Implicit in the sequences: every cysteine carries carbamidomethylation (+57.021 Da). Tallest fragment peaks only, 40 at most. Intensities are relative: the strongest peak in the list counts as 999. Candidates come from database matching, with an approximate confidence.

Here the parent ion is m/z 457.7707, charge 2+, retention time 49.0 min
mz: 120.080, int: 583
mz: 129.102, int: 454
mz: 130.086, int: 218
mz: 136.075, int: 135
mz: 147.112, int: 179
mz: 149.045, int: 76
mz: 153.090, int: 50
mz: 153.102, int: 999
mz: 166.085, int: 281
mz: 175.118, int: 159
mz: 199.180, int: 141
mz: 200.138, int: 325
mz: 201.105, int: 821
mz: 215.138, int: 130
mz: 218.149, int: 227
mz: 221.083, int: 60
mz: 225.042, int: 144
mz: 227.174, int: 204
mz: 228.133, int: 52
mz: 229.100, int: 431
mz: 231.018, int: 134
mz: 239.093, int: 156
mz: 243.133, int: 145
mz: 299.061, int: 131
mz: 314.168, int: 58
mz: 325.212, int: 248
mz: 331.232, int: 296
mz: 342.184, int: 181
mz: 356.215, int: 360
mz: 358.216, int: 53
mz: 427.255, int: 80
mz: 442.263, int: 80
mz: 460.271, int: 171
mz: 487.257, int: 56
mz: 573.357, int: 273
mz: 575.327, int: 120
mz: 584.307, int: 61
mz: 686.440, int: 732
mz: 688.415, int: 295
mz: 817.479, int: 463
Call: PMLLELAK (confidence 99%)
Mods: none; Molecular formula: C42H75N9O11S; Mass error: -4.2 ppm; Intensity explained: 63%; Protein's organism: Homo sapiens; Observed mass: 913.527 Da
Assignments: 129.102 is y1-H2O+, 130.086 is y1-NH3+, 147.112 is y1+, 199.180 is internal LL-CO, 200.138 is y2-H2O+, 201.105 is a2+, 215.138 is internal LE-CO, 218.149 is y2+, 227.174 is internal LL, 229.100 is b2+, 243.133 is internal LE, 314.168 is internal ELA, 331.232 is y3+, 342.184 is b3+, 356.215 is internal LLE, 358.216 is internal MLL, 427.255 is internal LELA, 442.263 is y4-H2O+, 460.271 is y4+, 487.257 is internal MLLE, 573.357 is y5+, 584.307 is b5+, 686.440 is y6+, 817.479 is y7+

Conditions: Species of origin: Homo sapiens. Method used for fragmentation: HCD.